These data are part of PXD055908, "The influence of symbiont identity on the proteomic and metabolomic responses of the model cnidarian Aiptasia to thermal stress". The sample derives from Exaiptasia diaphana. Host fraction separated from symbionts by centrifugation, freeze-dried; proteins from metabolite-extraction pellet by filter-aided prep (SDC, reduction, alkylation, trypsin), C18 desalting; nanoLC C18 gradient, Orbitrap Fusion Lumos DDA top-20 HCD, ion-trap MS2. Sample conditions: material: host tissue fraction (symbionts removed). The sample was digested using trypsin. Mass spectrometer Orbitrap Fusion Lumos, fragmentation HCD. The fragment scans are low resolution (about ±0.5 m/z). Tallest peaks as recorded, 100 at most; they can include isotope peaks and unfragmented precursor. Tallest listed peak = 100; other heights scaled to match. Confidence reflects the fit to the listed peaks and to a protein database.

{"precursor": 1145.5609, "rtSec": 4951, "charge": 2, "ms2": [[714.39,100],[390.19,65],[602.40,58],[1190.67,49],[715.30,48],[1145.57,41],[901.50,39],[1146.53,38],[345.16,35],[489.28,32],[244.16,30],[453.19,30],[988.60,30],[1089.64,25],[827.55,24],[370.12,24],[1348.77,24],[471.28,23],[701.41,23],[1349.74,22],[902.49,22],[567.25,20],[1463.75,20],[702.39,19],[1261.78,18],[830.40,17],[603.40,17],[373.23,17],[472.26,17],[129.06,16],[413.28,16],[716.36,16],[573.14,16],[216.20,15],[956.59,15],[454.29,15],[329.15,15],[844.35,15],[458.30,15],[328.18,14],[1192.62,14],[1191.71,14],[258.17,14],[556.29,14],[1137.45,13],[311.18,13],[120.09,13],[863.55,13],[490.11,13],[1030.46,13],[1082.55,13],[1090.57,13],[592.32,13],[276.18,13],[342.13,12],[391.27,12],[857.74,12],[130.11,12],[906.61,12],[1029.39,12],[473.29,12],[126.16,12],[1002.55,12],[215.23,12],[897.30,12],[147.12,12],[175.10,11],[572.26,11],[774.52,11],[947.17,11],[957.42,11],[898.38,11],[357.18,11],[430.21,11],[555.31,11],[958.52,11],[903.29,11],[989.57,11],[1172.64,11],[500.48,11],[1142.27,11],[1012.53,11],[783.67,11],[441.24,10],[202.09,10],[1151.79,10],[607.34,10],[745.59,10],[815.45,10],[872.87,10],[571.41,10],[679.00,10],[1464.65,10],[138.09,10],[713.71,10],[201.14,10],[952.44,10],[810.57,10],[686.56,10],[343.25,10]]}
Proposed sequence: C(pyrocam)IITNELDSATTSAEVLVNEK
Est. probability: 70%
Assignments: 147.12 y1 +K; 276.18 y2 +E; 390.19 y3 +N; 489.28 y4 +V; 602.40 y5 +L; 701.41 y6 +V; 830.40 y7 +E; 901.50 y8 +A; 988.60 y9 +S; 1089.64 y10 +T; 1190.67 y11 +T; 1261.78 y12 +A; 1348.77 y13 +S; 1463.75 y14 +D; 370.12 b3 +C(pyrocam)II; 471.28 b4 +T; 714.39 b6 +NE; 827.55 b7 +L; 1029.39 b9 +DS; 258.17 y2-H2O; 373.23 y3-NH3; 1172.64 y11-H2O; 453.19 b4-H2O; 567.25 b5-H2O; 1012.53 b9-NH3; 1082.55 b10-H2O; 342.13 a3; 391.27 y3 M+1; 490.11 y4 M+1; 603.40 y5 M+1; 715.30 b6 M+1; 902.49 y8 M+1; 989.57 y9 M+1; 1090.57 y10 M+1; 1191.71 y11 M+1; 1349.74 y13 M+1; 1464.65 y14 M+1